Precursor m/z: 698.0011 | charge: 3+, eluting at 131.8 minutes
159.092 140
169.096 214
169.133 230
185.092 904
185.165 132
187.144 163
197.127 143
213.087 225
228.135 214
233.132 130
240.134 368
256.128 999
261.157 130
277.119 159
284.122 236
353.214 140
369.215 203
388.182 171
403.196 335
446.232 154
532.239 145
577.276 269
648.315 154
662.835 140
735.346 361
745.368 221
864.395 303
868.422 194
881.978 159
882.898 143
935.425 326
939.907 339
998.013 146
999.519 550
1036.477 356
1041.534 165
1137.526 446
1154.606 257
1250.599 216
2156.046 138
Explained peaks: 169.096 (internal-AP), 185.092 (b2), 228.135 (a3), 240.134 (internal-APA), 256.128 (b3), 277.119 (internal-FE), 403.196 (b4), 446.232 (y4), 532.239 (b5), 577.276 (y5), 648.315 (y6), 735.346 (y7), 745.368 (y15²⁺), 864.395 (y8), 935.425 (y9), 1036.477 (y10), 1137.526 (y11), 1250.599 (y12)
Best candidate: [+42.0106]-AAAFEAPAALTTAESAMAAER [99%]
Theoretical neutral mass: 2090.9943 Da | Precursor mass error: -6.1 ppm | Matched intensity: 59% | Protein match: Probable ATP-dependent RNA helicase DDX20 (Ddx20, A0A8C2QHV1) | Species: Cricetulus griseus | Precursor neutral mass: 2090.981 Da

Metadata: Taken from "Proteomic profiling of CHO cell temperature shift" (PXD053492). The origin of the sample is Cricetulus griseus. Conditions of this sample: strain: CHO-K1 (monoclonal antibody producing); material: cells; medium: SFM-II; treatment: temperature shift to 31 °C. Digestion enzyme: trypsin. Tandem mass spectra were obtained on Orbitrap Eclipse by means of HCD fragmentation.